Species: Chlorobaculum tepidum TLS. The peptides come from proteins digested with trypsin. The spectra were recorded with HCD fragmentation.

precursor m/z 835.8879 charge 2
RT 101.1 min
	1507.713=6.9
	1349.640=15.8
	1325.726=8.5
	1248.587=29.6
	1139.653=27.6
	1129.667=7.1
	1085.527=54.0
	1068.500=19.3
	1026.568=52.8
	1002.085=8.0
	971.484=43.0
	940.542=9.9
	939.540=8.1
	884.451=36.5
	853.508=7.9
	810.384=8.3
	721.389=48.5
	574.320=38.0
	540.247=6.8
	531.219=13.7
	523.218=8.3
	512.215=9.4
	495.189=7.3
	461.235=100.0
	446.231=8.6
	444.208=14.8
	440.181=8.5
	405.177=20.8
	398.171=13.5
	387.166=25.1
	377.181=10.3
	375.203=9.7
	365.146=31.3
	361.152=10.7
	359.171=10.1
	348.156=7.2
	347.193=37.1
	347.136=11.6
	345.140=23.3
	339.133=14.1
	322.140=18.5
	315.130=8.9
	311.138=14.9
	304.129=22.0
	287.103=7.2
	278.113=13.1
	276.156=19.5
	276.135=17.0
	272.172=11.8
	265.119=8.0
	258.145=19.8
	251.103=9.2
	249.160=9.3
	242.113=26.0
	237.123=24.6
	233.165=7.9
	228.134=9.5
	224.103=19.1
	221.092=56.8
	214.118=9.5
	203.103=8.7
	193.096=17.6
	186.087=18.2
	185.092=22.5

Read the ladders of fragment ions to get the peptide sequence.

The precursor sits at m/z 835.8879 with charge 2+, so the neutral mass is 1669.761 Da.

y series | from C-terminus | start H2O + H+ (19.018):
y2 276.156: +257.138 = maybe E + K, or R + T; order not shown
y3 347.193: +71.037 = A
y4 461.235: +114.042 = N
y5 574.320: +113.085 = L/I
y6 721.389: +147.069 = F
y7 884.451: +163.062 = Y
y8 971.484: +87.033 = S
y9 1085.527: +114.043 = N
y10 1248.587: +163.060 = Y
y11 1349.640: +101.053 = T
y13 1507.713: +158.073 = maybe A + S, or G + T; order not shown
Step from the last y ion to MH+: 163.06 = Y

b ions in order from the N-terminus, measured from a proton (1.007):
b2 221.092: +220.085 = maybe G + Y; order not shown
b3 322.140: +101.048 = T

The complement of y 1507.713 lies 57.03 from b 221.092: G

Together the steps give YGTTYNSYFLNA{257.138}, with each open stretch written as its mass. Each L may be isoleucine.

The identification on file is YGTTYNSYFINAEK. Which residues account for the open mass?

- EK: calculated 257.138, observed 257.138
The peptide's calculated mass is 1669.762 Da.

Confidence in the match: secure
Marked peaks: 185.09 [internal TT-H2O], 186.09 [internal NA], 193.10 [a2], 203.10 [internal TT], 221.09 [b2], 228.13 [internal IN], 237.12 [internal TY-CO], 251.10 [internal SY], 258.15 [y2-H2O], 265.12 [internal TY], 276.16 [y2], 278.11 [internal YN], 304.13 [b3-H2O], 311.14 [internal YF], 315.13 [internal NAE], 322.14 [b3], 347.14 [internal YNS-H2O], 347.19 [y3], 365.15 [internal YNS], 375.20 [internal FIN], 398.17 [internal SYF], 405.18 [b4-H2O], 444.21 [y4-NH3], 461.24 [y4], 512.22 [internal NSYF], 574.32 [y5], 721.39 [y6], 884.45 [y7], 971.48 [y8], 1068.50 [y9-NH3], 1085.53 [y9], 1248.59 [y10], 1349.64 [y11], 1507.71 [y13]